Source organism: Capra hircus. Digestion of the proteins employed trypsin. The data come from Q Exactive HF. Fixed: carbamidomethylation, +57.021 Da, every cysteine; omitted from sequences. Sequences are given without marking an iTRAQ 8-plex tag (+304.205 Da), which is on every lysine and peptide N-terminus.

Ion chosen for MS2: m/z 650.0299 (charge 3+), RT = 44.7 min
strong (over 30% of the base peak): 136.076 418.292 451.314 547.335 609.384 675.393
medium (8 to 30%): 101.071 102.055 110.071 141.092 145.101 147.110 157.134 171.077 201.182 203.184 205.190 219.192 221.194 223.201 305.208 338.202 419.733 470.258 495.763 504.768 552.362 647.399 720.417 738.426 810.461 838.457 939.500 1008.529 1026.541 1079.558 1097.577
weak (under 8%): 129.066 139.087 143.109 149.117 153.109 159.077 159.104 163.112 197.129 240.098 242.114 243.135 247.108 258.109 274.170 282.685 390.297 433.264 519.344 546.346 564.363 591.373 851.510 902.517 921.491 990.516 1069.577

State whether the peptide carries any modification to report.
No modifications to list.

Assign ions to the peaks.
451.314 y1 | 552.362 y2 | 609.384 y3 | 738.426 y4 | 851.510 y5 | 418.292 b1 | 547.335 b2 | 675.393 b3 | 838.457 b4 | 939.500 b5 | 1026.541 b6 | 1097.577 b7 | 591.373 y3-H2O | 720.417 y4-H2O | 921.491 b5-H2O | 1008.529 b6-H2O | 1079.558 b7-H2O | 390.297 a1 | 519.344 a2 | 647.399 a3 | 810.461 a4 | 1069.577 a7 | 159.077 int SA | 240.098 int EQ-H2O | 258.109 int EQ | 101.071 immonium Q | 102.055 immonium E | 136.076 immonium Y | 305.208 cleaved tag

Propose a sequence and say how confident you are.
LEQYTSAIEGTK, 0.99